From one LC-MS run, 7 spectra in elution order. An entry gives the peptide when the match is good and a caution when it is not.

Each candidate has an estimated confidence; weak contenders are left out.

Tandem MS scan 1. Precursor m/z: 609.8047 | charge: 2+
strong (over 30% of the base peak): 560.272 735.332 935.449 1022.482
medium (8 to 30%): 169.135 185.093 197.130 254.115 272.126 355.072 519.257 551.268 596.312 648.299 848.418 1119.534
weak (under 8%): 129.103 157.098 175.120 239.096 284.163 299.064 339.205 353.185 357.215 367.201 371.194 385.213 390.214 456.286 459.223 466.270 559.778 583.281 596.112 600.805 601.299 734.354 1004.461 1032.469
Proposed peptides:
#1 VPSSISQ(+0.98)EQSR, probability 0.99
Ion assignments:
mz,ion
157.10,int(PS-CO)
169.14,a2+
175.12,y1+
185.09,int(PS)
197.13,b2+
254.12,int(PSS-H2O)
272.13,int(PSS)
284.16,b3+
353.19,b4-H2O+
371.19,b4+
385.21,int(PSSI)
390.21,y3+
459.22,y8-H2O++
466.27,b5-H2O+
519.26,y4+
551.27,y10-H2O++
560.27,y10++
600.81,precursor-H2O++
601.30,precursor-NH3++
648.30,y5+
735.33,y6+
848.42,y7+
935.45,y8+
1022.48,y9+
1119.53,y10+

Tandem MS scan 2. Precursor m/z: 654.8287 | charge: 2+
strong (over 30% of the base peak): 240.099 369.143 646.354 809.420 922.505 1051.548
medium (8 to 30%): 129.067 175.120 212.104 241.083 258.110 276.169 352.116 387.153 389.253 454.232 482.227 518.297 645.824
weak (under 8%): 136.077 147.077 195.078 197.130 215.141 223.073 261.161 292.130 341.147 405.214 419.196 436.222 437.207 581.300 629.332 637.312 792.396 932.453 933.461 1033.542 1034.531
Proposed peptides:
#1 Q(+0.98)QEIYQELTR, probability 0.90
#2 QQ(+0.98)EIYQELTR, probability 0.10
The fragments leave the site open.
Ion assignments (first sequence):
mz,ion
136.08,immonium Y
175.12,y1+
197.13,int(LT-H2O)
215.14,int(LT)
240.10,b2-H2O+
241.08,b2-NH3+
258.11,b2+
276.17,y2+
292.13,int(YQ)
369.14,b3-H2O+
387.15,b3+
389.25,y3+
405.21,y6++
482.23,b4-H2O+
518.30,y4+
581.30,y9-H2O++
629.33,y5-NH3+
645.82,precursor-H2O++
646.35,y5+
792.40,y6-NH3+
809.42,y6+
922.51,y7+
1033.54,y8-H2O+
1034.53,y8-NH3+
1051.55,y8+

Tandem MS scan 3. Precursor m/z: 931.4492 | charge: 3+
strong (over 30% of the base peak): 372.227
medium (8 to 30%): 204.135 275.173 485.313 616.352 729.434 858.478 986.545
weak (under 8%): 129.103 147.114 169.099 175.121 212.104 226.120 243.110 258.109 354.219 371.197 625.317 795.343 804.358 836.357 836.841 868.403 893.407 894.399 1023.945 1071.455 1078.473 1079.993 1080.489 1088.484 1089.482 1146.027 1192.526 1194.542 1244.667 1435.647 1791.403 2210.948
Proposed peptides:
#1 GGPPGQFHDNANGGQNGTVQEIMIPAGK isolated at M+1, probability 0.80
#2 GGPPGQFHDNANGGQN(+0.98)GTVQEIMIPAGK, probability 0.10
Ion assignments (first sequence):
mz,ion
129.10,y1-H2O+
147.11,y1+
169.10,int(PA)
204.14,y2+
212.10,b3+
226.12,int(PAG)
243.11,int(QN)
258.11,int(QE)
275.17,y3+
371.20,int(QEI)
372.23,y4+
485.31,y5+
616.35,y6+
729.43,y7+
858.48,y8+
893.41,b9+
894.40,b19-H2O++
986.55,y9+
1078.47,b11+
1079.99,b22-NH3++
1080.49,b22-NH3++ 13C
1088.48,b22++
1192.53,b12+

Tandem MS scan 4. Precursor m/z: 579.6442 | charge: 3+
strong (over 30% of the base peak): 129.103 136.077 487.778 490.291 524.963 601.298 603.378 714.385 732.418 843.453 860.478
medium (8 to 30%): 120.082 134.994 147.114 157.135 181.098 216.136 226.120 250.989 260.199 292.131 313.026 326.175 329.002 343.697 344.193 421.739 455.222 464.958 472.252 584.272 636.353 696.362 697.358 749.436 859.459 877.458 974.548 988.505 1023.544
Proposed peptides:
#1 SKQQEIYQELTQ(+0.98)LK, probability 0.99
Ion assignments:
mz,ion
129.10,y1-H2O+
136.08,immonium Y
147.11,y1+
216.14,b2+
260.20,y2+
292.13,int(YQ)
344.19,b3+
421.74,y7-H2O++
472.25,b4+
490.29,y4+
584.27,b5-NH3+
601.30,b5+
603.38,y5+
714.39,b6+
732.42,y6+
843.45,y7-NH3+
860.48,y7+
1023.54,y8+

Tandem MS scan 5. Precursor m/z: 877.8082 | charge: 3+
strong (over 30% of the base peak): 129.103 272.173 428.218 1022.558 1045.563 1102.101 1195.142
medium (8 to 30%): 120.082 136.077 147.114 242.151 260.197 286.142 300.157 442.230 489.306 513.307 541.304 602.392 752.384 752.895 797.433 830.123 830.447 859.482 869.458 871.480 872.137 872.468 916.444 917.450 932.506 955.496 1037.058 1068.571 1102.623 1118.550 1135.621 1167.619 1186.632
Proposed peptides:
#1 AAVGELPEKSKQQEIYQELTQLK isolated at M+1, probability 0.90
Ion assignments:
mz,ion
129.10,y1-H2O+
136.08,immonium Y
147.11,y1+
242.15,b3+
260.20,y2+
286.14,int(VGE)
300.16,int(GEL)
428.22,b5+
442.23,int(PEKS)
489.31,y4+
513.31,a6+
541.30,b6+
602.39,y5+
752.38,y12-NH3++
830.12,y21+++
859.48,y7+
871.48,precursor-H2O+++
932.51,y15++
1022.56,y8+
1037.06,y17-NH3++
1045.56,y17++
1102.10,y18++
1135.62,y9+
1186.63,y20-NH3++
1195.14,y20++

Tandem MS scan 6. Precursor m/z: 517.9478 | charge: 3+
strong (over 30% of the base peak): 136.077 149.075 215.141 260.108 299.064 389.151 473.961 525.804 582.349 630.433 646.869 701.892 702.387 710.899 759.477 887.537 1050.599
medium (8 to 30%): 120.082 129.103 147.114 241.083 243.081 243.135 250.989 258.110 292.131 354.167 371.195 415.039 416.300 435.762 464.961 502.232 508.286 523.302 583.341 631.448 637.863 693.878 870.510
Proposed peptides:
#1 MQEIYQELTRLK, probability 0.99
Ion assignments:
mz,ion
129.10,y1-H2O+
136.08,immonium Y
147.11,y1+
215.14,int(LT)
243.08,b2-NH3+
243.14,int(EI)
258.11,int(QE)
260.11,b2+
292.13,int(YQ)
371.20,int(QEI)
389.15,b3+
416.30,y3+
435.76,y7-NH3++
502.23,b4+
525.80,y8++
582.35,y9++
630.43,y5+
637.86,y10-H2O++
646.87,y10++
701.89,y11-H2O++
702.39,y11-NH3++
710.90,y11++
759.48,y6+
870.51,y7-NH3+
887.54,y7+
1050.60,y8+

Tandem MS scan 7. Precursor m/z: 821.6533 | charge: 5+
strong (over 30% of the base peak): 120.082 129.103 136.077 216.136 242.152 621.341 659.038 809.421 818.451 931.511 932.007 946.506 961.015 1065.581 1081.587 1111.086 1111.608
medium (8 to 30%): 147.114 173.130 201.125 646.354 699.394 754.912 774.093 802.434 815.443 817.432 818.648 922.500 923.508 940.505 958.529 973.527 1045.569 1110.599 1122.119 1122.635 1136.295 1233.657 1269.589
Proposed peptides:
#1 SKLQEIYQELTQLKAAVGELPEKSKLQEIYQELTR, probability 0.90
Ion assignments:
mz,ion
136.08,immonium Y
216.14,b2+
242.15,int(AAV)
621.34,y15+++
646.35,y5+
659.04,y16+++
699.39,b6+
809.42,y6+
818.45,y13++
922.50,y7+
931.51,y15++
932.01,y15++ 13C
1065.58,b19++
1081.59,y28+++
1122.12,b20++

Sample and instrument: Sampled organism(s): Homo sapiens. Proteolysis was carried out with trypsin. Acquired with HCD fragmentation.